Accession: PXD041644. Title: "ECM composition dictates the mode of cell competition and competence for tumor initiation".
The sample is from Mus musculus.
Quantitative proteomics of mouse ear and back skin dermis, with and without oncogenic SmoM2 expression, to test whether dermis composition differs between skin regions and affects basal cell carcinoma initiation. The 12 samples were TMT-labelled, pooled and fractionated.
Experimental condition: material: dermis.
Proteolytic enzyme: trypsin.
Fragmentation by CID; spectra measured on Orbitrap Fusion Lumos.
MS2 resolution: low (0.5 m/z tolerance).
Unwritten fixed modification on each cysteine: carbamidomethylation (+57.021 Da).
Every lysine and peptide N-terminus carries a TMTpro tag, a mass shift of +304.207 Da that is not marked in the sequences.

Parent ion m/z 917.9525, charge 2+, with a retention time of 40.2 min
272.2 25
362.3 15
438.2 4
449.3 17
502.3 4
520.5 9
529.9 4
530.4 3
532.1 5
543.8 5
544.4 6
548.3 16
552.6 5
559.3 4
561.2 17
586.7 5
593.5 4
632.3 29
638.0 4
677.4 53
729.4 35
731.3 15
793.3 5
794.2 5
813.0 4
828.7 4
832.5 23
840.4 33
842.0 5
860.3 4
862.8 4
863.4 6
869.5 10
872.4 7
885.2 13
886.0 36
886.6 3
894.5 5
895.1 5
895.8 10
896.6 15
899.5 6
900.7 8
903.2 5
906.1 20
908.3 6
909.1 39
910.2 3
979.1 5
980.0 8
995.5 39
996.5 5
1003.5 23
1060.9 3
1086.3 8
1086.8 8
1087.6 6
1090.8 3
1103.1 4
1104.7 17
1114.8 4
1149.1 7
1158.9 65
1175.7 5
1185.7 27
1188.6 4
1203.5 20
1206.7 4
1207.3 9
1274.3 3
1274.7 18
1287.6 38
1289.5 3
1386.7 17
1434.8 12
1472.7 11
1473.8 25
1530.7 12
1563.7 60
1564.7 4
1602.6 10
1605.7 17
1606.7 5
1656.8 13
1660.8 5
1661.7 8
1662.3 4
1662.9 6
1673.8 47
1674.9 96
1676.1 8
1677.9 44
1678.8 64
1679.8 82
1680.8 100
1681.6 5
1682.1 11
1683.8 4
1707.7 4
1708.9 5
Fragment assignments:
272.2 → y2+ +PR
561.2 → y4+ +CE
632.3 → y5+ +A
731.3 → y6+ +V
832.5 → y7+ +T
995.5 → y8+ +Y
1287.6 → y10+ +EY
1386.7 → y11+ +V
1473.8 → y12+ +S
362.3 → b1+ +G
449.3 → b2+ +S
548.3 → b3+ +V
677.4 → b4+ +E
840.4 → b5+ +Y
1003.5 → b6+ +Y
1104.7 → b7+ +T
1203.5 → b8+ +V
1274.7 → b9+ +A
1434.8 → b10+ +C
1563.7 → b11+ +E
1660.8 → b12+ +P
530.4 → b3-H2O+
1185.7 → b8-H2O+
520.5 → a3+
1175.7 → a8+
909.1 → precursor-H2O++
996.5 → y8+ 13C
1564.7 → b11+ 13C
Putative peptide: GSVEYYTVACEPR
Probability correct: 0.99
Mods: only the fixed ones
Chemical formula: C74[13C]7H124N18[15N]2O26S
Precursor error: +0.7 ppm
Intensity explained: 38%
Bond coverage: 12 of 12
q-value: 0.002
Residues whose order the peaks leave open: none